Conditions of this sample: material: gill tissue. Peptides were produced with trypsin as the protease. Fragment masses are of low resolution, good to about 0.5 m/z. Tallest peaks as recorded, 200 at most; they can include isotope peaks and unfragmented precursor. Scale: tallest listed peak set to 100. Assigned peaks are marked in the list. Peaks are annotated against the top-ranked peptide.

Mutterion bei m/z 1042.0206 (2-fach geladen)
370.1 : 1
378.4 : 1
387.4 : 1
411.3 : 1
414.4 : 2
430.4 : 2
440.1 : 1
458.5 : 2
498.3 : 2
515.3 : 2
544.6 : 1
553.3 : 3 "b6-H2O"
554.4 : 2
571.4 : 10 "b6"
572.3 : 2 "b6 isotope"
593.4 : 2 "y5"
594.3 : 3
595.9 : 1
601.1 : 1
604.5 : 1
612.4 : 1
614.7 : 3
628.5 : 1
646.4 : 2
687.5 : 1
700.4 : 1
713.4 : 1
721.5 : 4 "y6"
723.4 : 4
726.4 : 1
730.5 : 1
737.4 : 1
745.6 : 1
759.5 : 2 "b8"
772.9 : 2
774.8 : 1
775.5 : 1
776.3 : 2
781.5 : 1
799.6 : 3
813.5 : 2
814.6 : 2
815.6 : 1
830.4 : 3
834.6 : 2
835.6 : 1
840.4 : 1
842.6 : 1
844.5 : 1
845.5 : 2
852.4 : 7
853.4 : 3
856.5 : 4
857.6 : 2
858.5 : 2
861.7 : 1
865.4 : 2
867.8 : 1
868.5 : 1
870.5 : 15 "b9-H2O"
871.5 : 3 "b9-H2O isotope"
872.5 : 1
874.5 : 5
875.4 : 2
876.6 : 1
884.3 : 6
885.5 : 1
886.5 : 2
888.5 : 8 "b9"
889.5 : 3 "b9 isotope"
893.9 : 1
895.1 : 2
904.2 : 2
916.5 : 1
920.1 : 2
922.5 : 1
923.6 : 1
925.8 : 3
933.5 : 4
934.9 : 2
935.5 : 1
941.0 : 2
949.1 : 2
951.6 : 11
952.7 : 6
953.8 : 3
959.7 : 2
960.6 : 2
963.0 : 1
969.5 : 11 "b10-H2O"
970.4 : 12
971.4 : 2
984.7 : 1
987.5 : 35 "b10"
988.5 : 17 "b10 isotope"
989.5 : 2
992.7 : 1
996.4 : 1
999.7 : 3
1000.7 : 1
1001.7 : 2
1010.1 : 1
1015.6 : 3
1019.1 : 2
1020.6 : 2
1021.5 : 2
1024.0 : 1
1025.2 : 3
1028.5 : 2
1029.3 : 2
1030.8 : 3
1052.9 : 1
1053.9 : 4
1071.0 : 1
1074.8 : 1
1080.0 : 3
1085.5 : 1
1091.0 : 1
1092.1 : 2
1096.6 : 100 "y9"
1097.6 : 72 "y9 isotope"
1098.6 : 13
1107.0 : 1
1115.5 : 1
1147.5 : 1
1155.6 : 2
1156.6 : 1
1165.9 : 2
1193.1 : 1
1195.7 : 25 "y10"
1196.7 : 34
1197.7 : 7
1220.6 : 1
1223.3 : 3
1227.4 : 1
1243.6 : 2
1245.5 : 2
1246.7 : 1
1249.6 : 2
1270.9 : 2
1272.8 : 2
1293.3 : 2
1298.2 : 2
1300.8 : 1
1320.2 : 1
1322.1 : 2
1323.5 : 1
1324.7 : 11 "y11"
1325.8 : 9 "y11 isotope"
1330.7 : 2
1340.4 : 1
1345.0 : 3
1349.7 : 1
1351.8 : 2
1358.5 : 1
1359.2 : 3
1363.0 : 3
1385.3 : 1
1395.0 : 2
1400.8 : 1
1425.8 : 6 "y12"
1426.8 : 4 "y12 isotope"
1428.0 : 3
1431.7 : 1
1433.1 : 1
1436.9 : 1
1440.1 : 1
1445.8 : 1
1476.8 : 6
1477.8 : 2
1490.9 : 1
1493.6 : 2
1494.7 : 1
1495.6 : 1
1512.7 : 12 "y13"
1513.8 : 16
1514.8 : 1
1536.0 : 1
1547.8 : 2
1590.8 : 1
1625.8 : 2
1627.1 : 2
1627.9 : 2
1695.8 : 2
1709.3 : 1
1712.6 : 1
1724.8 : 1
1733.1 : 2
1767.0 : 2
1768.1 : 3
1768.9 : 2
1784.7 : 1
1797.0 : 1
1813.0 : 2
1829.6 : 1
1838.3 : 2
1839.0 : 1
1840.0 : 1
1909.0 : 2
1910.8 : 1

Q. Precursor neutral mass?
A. 2082.027 Da = 2 × (m/z − 1.00728).

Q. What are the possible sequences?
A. SAADLISTEVPDYQYLAAR, probability 98%

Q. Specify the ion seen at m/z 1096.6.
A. The ion observed at m/z 1096.6 is y9. It represents the last 9 residues (PDYQYLAAR), charge 1+.

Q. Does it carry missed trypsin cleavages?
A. No.

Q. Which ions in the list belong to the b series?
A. b6, b8, b9 and b10.

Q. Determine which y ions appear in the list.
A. y5, y6, y9, y10, y11, y12 and y13.